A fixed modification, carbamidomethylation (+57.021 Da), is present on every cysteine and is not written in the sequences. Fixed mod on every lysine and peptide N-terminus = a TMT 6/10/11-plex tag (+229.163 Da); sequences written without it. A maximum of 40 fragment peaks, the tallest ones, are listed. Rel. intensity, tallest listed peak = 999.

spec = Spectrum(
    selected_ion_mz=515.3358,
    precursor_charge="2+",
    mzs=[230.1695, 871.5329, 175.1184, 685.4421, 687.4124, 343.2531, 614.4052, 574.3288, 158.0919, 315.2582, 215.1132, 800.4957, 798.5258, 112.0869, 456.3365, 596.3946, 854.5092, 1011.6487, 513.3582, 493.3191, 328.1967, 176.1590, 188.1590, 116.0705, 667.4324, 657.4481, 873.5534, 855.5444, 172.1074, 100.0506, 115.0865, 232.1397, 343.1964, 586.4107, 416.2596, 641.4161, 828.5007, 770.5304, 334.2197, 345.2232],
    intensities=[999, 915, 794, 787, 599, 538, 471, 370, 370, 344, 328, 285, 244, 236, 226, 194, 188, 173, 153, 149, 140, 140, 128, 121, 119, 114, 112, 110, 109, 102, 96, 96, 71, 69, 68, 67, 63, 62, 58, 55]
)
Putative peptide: LLGTALGR
Chance of being right: 0.99
Calculated monoisotopic mass: 1028.6545 Da | Precursor error: +2.5 ppm | Matched intensity: 74% | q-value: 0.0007 | Order not shown by the fragments: none
Peak labels:
- y1 +R, 175.1184
- y2 +G, 232.1397
- y3 +L, 345.2232
- y4 +A, 416.2596
- y6 +GT, 574.3288
- y7 +L, 687.4124
- b1 +L, 343.2531
- b2 +L, 456.3365
- b3 +G, 513.3582
- b4 +T, 614.4052
- b5 +A, 685.4421
- b6 +L, 798.5258
- b7 +G, 855.5444
- y1-NH3, 158.0919
- y2-NH3, 215.1132
- y3-NH3, 328.1967
- b4-H2O, 596.3946
- b5-H2O, 667.4324
- a1, 315.2582
- a4, 586.4107
- a5, 657.4481
- a6, 770.5304
- internal-LGTA, 343.1964
- R-NH3 immonium, 112.0869
- intact tag, 230.1695

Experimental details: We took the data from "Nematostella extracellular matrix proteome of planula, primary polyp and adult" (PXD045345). The origin of the sample is Nematostella vectensis. Sample conditions: material: decellularized mesoglea (extracellular matrix). The peptides result from digestion with trypsin. Acquisition instrument: Q Exactive.